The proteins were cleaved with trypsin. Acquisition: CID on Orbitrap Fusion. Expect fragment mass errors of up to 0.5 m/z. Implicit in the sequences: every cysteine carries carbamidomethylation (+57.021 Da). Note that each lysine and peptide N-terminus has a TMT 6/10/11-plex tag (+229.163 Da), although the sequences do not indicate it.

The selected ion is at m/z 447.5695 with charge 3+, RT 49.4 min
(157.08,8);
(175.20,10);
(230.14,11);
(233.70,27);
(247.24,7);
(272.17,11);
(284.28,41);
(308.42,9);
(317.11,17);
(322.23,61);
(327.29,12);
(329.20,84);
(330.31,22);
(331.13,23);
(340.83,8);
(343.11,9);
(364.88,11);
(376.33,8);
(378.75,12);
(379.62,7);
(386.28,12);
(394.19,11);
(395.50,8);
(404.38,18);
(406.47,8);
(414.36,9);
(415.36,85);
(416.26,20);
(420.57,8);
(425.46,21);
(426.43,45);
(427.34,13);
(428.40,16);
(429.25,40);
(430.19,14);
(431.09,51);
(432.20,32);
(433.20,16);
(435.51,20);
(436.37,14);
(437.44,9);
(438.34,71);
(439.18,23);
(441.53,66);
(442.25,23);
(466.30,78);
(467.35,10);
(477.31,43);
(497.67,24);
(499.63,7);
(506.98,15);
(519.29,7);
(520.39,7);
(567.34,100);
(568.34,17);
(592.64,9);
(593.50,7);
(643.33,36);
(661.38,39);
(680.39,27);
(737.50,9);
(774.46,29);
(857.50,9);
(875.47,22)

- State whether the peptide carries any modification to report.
  No, there is none to report.

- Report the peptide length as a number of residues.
  The peptide is 10 residues long.

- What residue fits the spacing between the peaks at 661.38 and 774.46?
  Gap: 113.08 | Match: leucine or isoleucine (L/I) | Residue mass: 113.08

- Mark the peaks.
  175.20,y1 +R
272.17,y2 +P
329.20,y3 +G
466.30,y4 +H
233.70,y4^2
567.34,y5 +T
284.28,y5^2
680.39,y6 +I
340.83,y6^2
477.31,b2 +SC
661.38,b4 +PS
774.46,b5 +I
875.47,b6 +T
438.34,b6^2
506.98,b7^2 +H
157.08,y1-H2O
643.33,b4-H2O
378.75,b5-H2O^2
857.50,b6-H2O
429.25,b6-H2O^2
441.53,p-H2O^3
467.35,y4 iso1
568.34,y5 iso1

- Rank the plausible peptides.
  SCPSITHGPR
Assignment confidence: very strong

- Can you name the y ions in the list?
  y1, y2, y3, y4, y5 and y6.

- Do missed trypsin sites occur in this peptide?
  It has none.

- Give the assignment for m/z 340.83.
  The m/z 340.83 peak is y6^2, meaning the last 6 residues (ITHGPR), charge 2+.

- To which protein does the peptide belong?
  FERM domain-containing protein 5 (FRMD5, Q7Z6J6), residues 351 to 360.